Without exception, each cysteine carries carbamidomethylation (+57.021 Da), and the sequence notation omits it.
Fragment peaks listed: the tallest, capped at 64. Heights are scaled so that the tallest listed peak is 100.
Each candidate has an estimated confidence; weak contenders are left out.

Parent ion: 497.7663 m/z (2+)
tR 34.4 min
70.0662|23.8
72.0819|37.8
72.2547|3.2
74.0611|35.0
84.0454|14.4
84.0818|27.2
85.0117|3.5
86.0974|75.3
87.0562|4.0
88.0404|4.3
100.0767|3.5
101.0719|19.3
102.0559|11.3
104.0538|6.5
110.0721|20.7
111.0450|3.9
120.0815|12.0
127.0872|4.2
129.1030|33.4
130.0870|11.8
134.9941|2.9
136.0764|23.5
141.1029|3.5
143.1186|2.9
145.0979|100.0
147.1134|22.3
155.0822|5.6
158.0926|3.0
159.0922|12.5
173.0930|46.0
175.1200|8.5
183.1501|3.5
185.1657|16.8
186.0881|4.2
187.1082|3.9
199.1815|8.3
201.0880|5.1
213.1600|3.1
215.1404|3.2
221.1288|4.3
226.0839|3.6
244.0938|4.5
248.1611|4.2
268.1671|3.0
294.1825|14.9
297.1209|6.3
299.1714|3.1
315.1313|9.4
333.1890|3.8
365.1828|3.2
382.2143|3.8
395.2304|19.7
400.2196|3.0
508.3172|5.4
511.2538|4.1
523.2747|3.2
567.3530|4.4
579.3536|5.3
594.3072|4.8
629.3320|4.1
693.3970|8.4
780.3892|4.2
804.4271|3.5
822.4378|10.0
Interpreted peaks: a(1) 74.0611, immonium E-H2O 84.0454, immonium K-NH3 84.0818, immonium L/I 86.0974, immonium N 87.0562, immonium E 102.0559, immonium F 120.0815, y(1)-H2O 129.1030, y(1)-NH3 130.0870, a(2) 145.0979, y(1) 147.1134, b(2)-H2O 155.0822, int. NA-CO 158.0926, b(2) 173.0930, int. NA 186.0881, int. AE 201.0880, int. LT 215.1404, int. EN-H2O 226.0839, int. EN 244.0938, y(2) 294.1825, int. AEN-H2O 297.1209, int. NAL 299.1714, int. AEN 315.1313, y(3) 395.2304, int. NALT 400.2196, y(4) 508.3172, y(5) 579.3536, y(6) 693.3970, y(7)-H2O 804.4271, y(7) 822.4378
Best hit: TAENALTFK (confidence 99%)
PTMs: none; Monoisotopic mass: 993.5131 Da; Explained intensity: 66%; Backbone bonds with an ion: 7 of 8; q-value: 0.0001; Observed mass: 993.518 Da

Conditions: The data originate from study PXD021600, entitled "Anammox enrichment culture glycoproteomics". The study's record names Candidatus Kuenenia stuttgartensis and Candidatus Brocadia sapporoensis. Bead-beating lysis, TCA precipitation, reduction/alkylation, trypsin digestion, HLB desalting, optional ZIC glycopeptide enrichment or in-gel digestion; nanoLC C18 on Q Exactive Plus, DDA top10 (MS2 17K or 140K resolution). Sample conditions: material: enrichment culture biomass. The protein sample was treated with trypsin for digestion. Fragmentation method: HCD.